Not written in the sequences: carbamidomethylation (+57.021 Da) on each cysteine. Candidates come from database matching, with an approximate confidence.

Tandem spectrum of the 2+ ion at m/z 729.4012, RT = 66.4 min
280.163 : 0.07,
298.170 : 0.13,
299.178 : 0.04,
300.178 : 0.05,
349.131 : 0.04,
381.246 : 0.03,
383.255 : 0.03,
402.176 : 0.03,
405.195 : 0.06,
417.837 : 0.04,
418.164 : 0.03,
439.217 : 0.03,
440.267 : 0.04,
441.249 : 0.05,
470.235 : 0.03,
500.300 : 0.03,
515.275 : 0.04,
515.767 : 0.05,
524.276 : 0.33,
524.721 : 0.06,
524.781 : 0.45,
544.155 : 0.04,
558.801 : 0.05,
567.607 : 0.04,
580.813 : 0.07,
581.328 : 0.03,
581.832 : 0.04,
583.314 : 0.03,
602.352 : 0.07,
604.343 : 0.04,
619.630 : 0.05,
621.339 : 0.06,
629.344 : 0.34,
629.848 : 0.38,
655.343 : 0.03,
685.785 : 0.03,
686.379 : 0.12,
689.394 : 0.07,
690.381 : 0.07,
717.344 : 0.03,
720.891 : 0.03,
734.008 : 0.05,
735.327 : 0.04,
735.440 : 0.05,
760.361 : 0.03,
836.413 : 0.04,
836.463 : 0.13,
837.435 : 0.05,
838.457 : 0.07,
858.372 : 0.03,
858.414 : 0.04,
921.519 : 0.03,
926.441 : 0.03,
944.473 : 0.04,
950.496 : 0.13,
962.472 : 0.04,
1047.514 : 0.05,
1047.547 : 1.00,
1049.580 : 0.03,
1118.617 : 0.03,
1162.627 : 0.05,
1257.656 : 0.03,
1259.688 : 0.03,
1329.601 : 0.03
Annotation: 602.352 [y5]; 950.496 [y8 +NFS]; 1047.547 [y9 +P]; 524.276 [y9²⁺]; 580.813 [y10²⁺ +L]; 629.344 [y11²⁺ +P]; 298.170 [b3 +SLP]; 515.275 [y9-H2O²⁺]; 515.767 [y9-NH3²⁺]; 280.163 [b3-H2O]; 604.343 [b6-H2O]; 720.891 [p-NH3²⁺]; 629.848 [y11²⁺+i]
Ranking:
1. SLPLPNFSSLNLR	near certain
Molecular formula: C66H108N18O19

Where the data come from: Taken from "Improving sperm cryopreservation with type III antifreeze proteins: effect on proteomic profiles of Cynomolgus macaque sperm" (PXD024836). Experimental condition: organism: Macaca fascicularis; material: sperm. The proteins had been digested by trypsin. Spectrometer: timsTOF Pro.